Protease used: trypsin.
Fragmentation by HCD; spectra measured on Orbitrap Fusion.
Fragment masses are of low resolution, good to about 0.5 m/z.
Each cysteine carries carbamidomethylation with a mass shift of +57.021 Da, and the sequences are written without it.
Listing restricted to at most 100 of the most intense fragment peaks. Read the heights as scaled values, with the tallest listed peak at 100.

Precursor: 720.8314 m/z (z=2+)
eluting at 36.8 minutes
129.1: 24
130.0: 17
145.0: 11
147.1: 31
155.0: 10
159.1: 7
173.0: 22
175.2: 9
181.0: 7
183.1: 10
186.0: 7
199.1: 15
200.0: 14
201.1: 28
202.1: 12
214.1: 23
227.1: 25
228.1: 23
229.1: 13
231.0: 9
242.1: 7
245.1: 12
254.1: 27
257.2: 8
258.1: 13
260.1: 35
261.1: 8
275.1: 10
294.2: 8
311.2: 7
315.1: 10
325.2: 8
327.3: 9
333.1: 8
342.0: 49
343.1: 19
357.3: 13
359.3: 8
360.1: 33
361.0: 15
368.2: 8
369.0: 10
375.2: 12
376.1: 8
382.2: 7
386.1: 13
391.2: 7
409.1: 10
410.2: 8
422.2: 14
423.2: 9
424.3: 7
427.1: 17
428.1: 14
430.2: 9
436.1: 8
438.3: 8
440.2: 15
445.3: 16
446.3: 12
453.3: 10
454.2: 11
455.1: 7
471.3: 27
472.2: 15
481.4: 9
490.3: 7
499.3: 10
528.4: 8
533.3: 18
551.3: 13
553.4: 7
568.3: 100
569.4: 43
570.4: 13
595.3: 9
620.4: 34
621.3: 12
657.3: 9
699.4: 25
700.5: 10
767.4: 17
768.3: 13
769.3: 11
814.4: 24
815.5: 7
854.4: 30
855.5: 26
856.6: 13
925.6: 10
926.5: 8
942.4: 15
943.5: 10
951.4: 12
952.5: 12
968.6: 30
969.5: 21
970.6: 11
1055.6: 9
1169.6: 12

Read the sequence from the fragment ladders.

From precursor m/z 720.8314 and charge 2+, the neutral mass comes to 1439.648 Da.

y ions: C-terminus first, starting mass water plus a proton (19.018):
y1 147.1: +128.1 = K/Q
y2 260.1: +113.0 = L/I
y3 375.2: +115.1 = D
y4 446.3: +71.1 = A
y5 533.3: +87.0 = S
y6 620.4: +87.1 = S
y7 767.4: +147.0 = F
y8 854.4: +87.0 = S
y9 968.6: +114.2 = N
Gap between the last y ion and the whole peptide (MH+): 472.1 = a gap of unknown composition

Reading the b ions from the N-terminus, with a proton (1.007) as the start:
b2 245.1: +244.1 = a gap (could be D + E, or F + P, or L/I + M, or M(+15.99) + P, in either order)
b3 360.1: +115.0 = D

Across the two ladders, b 360.1 to the complement of y 968.6: 113.0 = L/I

Sequence with mass gaps: [244.1]DLNSFSSADL(K/Q). Each L may be isoleucine.

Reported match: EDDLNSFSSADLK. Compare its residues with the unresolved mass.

Gap 244.1 -> ED (244.070)
Peptide mass: 1439.642 Da (calculated).

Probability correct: 99%
Matched peaks:
147.1 → y1+
260.1 → y2+
375.2 → y3+
446.3 → y4+
533.3 → y5+
620.4 → y6+
767.4 → y7+
854.4 → y8+
968.6 → y9+
245.1 → b2+
360.1 → b3+
129.1 → y1-H2O+
242.1 → y2-H2O+
357.3 → y3-H2O+
951.4 → y9-NH3+
227.1 → b2-H2O+
342.0 → b3-H2O+
445.3 → a4+
621.3 → y6+ iso1
969.5 → y9+ iso1